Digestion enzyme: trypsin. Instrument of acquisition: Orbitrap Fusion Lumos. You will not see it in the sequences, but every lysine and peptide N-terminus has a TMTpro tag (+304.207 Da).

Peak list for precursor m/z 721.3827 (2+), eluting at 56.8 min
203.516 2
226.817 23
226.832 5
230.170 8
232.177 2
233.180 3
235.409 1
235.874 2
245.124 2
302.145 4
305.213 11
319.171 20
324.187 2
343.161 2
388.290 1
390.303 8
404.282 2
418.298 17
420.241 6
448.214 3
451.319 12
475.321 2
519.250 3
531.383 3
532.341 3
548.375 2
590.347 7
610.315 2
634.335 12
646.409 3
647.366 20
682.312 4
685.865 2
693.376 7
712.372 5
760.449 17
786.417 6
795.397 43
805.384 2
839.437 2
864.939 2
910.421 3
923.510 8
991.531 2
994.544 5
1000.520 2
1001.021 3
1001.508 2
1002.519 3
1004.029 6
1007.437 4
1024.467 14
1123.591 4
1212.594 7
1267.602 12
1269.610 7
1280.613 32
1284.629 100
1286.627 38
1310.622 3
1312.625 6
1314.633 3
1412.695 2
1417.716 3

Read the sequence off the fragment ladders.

The 2+ precursor ion, m/z 721.3827, has neutral mass 1440.751 Da.

Reading the y ions from the C-terminus, with water plus a proton (19.018) as the start:
y? 319.171: +300.153 = a stretch of undetermined residues
y? 448.214: +129.043 = E
y? 519.250: +71.036 = A
y? 682.312: +163.062 = Y
y? 795.397: +113.085 = L/I
y? 910.421: +115.024 = D
y? 1024.467: +114.046 = N
What is left from the last y ion to MH+: 417.29 = L/I with the terminal +304.21

The b series is read from the N-terminus and starts from a proton (1.007):
b1 418.298: +417.291 = L/I with the terminal +304.21
b2 532.341: +114.043 = N
b3 647.366: +115.025 = D
b4 760.449: +113.083 = L/I
b5 923.510: +163.061 = Y
b6 994.544: +71.034 = A
b7 1123.591: +129.047 = E
Remainder from the last b ion to MH+ minus water: 300.16 = a stretch of undetermined residues

That gives LNDLYAE[gap 300.153]; these steps do not settle the rest. Any L could be I.

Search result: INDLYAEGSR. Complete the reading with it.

- GSR: calculated 300.155, observed 300.153
Whole peptide: calculated 1440.753 Da, measured 1440.751.

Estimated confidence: 0.99
Peak annotations: 245.124 -> y2-NH3; 302.145 -> y3-NH3; 305.213 -> whole tag; 319.171 -> y3; 343.161 -> NDL internal; 390.303 -> a1; 418.298 -> b1; 448.214 -> y4; 519.250 -> y5; 532.341 -> b2; 647.366 -> b3; 682.312 -> y6; 712.372 -> p-H2O²⁺; 760.449 -> b4; 795.397 -> y7; 910.421 -> y8; 923.510 -> b5; 994.544 -> b6; 1007.437 -> y9-NH3; 1024.467 -> y9; 1123.591 -> b7